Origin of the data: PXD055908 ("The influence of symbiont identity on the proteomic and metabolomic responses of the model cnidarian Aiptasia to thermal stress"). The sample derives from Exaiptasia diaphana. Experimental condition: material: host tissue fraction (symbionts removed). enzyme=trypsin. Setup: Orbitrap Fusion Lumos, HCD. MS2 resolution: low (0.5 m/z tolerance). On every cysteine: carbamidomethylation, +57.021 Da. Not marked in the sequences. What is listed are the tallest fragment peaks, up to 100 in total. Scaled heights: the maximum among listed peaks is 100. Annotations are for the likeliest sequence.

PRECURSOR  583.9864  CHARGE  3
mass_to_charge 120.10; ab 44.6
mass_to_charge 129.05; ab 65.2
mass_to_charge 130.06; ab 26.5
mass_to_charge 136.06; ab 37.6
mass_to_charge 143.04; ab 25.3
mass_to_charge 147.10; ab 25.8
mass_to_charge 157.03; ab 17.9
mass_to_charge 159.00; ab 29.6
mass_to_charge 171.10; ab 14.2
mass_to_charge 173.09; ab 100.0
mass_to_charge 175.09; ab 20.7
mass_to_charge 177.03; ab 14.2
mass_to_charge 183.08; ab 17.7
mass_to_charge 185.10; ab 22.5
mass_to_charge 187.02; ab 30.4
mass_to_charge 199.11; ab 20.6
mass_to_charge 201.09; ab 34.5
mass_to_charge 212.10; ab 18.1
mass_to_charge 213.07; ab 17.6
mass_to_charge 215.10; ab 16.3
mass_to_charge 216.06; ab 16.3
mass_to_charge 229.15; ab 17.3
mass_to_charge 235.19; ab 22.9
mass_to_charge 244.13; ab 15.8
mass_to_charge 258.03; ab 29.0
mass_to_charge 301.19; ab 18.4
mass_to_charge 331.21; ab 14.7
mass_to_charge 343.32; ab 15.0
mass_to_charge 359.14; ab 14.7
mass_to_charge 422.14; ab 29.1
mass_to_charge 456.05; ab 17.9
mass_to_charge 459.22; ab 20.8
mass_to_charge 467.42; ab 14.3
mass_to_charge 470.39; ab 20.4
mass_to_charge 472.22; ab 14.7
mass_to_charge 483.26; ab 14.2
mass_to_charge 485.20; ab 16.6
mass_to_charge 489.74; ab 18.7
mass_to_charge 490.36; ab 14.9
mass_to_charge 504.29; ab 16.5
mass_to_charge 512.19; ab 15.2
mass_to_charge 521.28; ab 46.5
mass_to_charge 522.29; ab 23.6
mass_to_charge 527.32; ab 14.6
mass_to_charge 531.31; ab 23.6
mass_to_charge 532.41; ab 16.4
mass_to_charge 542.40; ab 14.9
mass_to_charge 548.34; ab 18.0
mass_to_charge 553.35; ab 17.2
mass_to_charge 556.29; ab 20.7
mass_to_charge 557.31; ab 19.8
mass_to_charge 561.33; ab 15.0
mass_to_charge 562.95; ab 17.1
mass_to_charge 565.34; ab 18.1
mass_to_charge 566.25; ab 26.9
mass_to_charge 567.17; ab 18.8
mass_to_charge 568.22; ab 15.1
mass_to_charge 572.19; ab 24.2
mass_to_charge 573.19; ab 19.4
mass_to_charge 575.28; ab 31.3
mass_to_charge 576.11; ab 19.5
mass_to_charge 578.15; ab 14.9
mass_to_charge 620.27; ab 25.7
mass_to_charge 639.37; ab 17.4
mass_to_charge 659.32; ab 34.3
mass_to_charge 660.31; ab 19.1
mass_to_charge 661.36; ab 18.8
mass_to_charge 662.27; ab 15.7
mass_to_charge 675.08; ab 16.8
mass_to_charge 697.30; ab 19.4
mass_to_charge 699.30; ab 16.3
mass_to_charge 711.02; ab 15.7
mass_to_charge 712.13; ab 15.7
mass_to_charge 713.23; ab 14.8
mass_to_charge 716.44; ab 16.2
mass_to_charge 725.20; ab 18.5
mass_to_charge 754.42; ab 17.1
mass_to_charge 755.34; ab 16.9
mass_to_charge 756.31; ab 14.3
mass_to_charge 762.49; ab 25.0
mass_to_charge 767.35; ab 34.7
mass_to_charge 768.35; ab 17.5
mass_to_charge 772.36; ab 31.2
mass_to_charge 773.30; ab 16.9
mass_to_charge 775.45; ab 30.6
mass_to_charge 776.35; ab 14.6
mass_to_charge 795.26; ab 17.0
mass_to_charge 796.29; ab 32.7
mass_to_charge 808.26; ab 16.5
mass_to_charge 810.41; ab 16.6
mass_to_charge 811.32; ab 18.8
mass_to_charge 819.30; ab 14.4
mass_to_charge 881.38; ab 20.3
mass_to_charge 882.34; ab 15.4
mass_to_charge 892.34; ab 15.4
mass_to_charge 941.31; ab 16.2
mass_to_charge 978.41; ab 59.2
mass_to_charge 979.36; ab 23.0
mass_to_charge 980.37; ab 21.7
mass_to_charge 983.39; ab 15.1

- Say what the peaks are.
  [(147.10, "y1 +K"), (422.14, "y4 +STS"), (521.28, "y5 +V"), (620.27, "y6 +V"), (767.35, "y7 +F"), (881.38, "y8 +N"), (978.41, "y9 +P"), (489.74, "y9²⁺"), (775.45, "y14²⁺"), (201.09, "b2 +SL"), (531.31, "b5 +SDK"), (659.32, "b6 +Q"), (772.36, "b7 +I"), (983.39, "b9 +PN"), (129.05, "y1-H2O"), (216.06, "y2-H2O"), (183.08, "b2-H2O"), (173.09, "a2"), (120.10, "immonium F"), (660.31, "b6 iso1"), (768.35, "y7 iso1"), (773.30, "b7 iso1"), (979.36, "y9 iso1")]

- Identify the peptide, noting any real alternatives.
  SLSDKQIPNFVVSTSK - 0.99

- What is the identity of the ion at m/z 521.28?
  Assignment for m/z 521.28: y5, i.e. the last 5 residues (VSTSK), charge 1+.

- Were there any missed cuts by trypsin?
  The missed-cleavage count is 1, with no cut after K5.